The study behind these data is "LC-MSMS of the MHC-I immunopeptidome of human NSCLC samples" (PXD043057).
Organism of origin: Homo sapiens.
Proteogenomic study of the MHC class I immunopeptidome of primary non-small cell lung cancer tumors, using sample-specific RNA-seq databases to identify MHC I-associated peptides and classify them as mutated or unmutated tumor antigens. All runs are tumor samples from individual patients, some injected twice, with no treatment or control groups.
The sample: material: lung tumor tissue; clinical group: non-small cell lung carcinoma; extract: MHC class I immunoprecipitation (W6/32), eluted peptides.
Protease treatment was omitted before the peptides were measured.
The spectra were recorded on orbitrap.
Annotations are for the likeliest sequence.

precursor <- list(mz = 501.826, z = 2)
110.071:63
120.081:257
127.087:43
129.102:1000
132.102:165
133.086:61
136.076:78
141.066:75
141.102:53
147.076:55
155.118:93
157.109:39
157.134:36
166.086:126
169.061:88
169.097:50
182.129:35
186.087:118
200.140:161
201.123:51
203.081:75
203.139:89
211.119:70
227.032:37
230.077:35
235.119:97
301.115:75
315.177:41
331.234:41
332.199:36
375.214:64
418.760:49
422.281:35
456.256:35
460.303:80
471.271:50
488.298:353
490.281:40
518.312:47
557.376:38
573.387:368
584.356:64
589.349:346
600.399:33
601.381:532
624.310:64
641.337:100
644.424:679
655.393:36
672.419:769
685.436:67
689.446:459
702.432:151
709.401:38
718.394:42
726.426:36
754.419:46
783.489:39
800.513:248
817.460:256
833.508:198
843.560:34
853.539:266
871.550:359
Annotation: y1+ +L 132.102 | y2+ +A 203.139 | y3+ +K 331.234 | b3+ +RAF 375.214 | b4+ +L 488.298 | b5+ +L 601.381 | b6+ +A 672.419 | b7+ +K 800.513 | b8+ +A 871.550 | b2-NH3+ 211.119 | b4-NH3+ 471.271 | b5-NH3+ 584.356 | b6-NH3+ 655.393 | b7-NH3+ 783.489 | b8-H2O+ 853.539 | a4+ 460.303 | a5+ 573.387 | a6+ 644.424 | a8+ 843.560 | internal-AFL 332.199 | imm. F 120.081
Best hit: RAFLLAKAL
Probability: 0.99
Not ruled out: none in contention
Modifications: none | Chemical formula: C48H83N13O10 | Explained intensity: 50% | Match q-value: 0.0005 | Species: Homo sapiens